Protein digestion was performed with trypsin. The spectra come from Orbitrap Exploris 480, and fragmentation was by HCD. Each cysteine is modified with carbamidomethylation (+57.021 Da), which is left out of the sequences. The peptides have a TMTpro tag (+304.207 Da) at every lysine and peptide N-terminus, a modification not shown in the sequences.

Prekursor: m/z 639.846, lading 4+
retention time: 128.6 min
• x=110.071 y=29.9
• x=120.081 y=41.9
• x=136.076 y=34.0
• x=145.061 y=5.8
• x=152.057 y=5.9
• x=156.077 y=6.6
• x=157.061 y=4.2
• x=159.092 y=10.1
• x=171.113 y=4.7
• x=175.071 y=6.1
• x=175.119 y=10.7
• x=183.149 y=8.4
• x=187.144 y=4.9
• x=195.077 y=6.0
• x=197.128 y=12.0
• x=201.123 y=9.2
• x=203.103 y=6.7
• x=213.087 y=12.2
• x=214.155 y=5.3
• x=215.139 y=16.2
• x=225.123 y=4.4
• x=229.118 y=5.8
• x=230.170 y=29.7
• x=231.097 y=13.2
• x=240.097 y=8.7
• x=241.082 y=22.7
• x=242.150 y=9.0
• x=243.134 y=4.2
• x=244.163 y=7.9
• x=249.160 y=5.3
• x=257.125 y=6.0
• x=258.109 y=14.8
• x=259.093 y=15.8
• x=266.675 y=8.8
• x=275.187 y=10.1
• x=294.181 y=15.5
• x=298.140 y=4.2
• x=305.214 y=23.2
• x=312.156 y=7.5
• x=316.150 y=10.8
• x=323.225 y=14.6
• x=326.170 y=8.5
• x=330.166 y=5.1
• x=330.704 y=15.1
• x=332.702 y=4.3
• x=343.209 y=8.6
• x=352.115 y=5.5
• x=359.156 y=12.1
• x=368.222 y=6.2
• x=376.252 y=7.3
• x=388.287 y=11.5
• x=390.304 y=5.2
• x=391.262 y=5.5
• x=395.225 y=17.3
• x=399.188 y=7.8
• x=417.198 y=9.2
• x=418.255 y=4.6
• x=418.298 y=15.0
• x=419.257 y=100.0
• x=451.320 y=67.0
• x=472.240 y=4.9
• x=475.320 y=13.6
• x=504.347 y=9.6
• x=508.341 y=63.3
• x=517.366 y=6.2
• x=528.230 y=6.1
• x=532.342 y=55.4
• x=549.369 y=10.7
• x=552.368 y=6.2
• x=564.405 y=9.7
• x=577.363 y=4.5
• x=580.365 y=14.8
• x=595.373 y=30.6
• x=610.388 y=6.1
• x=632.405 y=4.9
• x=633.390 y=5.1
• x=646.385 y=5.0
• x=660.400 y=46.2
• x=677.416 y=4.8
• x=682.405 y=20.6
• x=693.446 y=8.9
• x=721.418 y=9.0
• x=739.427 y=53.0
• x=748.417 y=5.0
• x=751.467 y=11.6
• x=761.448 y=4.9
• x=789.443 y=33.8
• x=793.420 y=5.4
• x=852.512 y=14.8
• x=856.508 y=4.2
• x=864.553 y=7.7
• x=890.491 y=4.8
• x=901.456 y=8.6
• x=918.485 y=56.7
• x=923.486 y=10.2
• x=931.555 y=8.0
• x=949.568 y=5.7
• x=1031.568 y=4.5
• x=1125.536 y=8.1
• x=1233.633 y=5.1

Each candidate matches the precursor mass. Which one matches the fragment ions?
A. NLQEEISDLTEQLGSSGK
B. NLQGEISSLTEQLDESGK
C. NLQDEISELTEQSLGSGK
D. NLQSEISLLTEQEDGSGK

Selected: A, NLQEEISDLTEQLGSSGK. Matched b and y ions per candidate: 13 for A, 6 for B, 8 for C and 6 for D.

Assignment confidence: almost certain, 99%
Peak labels: 145.061 internal GS, 157.061 internal SS-H2O, 171.113 internal LG, 175.071 internal SS, 187.144 internal LT-CO, 197.128 internal LT-H2O, 201.123 internal IS, 203.103 internal TE-CO, 213.087 internal TE-H2O, 214.155 internal LQ-CO, 215.139 internal LT, 225.123 internal EI-H2O, 229.118 internal DL, 231.097 internal TE, 240.097 internal QE-H2O, 241.082 internal EE-H2O, 242.150 internal LQ, 243.134 internal EI, 258.109 internal QE, 259.093 internal EE, 298.140 internal ISD-H2O, 305.214 cleaved tag, 312.156 internal EIS-H2O, 316.150 internal ISD, 330.166 internal EIS, 332.702 y4-H2O^2, 359.156 internal TEQ, 391.262 a1, 417.198 internal SDLT, 419.257 b1, 451.320 y1, 472.240 internal LTEQ, 504.347 a2, 508.341 y2, 532.342 b2, 577.363 y3-H2O, 595.373 y3, 632.405 a3, 660.400 b3, 682.405 y4, 721.418 y5-H2O, 739.427 y5, 761.448 a4, 789.443 b4, 852.512 y6, 890.491 a5, 901.456 b5-NH3, 918.485 b5, 1031.568 b6, 1233.633 b8